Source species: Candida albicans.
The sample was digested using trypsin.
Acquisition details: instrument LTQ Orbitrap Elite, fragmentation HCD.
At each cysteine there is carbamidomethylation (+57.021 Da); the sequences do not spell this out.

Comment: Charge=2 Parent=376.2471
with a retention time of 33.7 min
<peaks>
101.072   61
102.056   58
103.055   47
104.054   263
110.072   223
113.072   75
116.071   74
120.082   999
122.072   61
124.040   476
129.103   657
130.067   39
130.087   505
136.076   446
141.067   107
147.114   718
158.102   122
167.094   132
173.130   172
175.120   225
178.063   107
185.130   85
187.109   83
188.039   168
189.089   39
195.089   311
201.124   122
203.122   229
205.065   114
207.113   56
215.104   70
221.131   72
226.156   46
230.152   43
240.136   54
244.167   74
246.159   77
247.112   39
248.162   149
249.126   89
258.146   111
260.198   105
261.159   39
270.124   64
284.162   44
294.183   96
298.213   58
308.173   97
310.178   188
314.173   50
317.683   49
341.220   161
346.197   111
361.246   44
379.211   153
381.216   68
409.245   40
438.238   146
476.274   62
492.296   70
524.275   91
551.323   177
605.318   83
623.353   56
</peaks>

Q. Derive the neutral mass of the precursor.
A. Evaluating 2 × (m/z − 1.00728) gives 750.480 Da.

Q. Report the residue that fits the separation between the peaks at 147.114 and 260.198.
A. Gap 113.084: leucine or isoleucine (L/I), residue mass 113.084.

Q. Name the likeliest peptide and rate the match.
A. GHIALLK (confidence 95%)

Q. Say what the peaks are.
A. imm. H = 110.072; y1-18 = 129.103; y1-17 = 130.087; y1 = 147.114; a2 = 167.094; b2 = 195.089; y2 = 260.198; internal-IAL = 298.213; b3 = 308.173; b4 = 379.211; b5 = 492.296

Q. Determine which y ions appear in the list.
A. y1 and y2.

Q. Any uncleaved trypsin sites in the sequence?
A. Zero missed sites.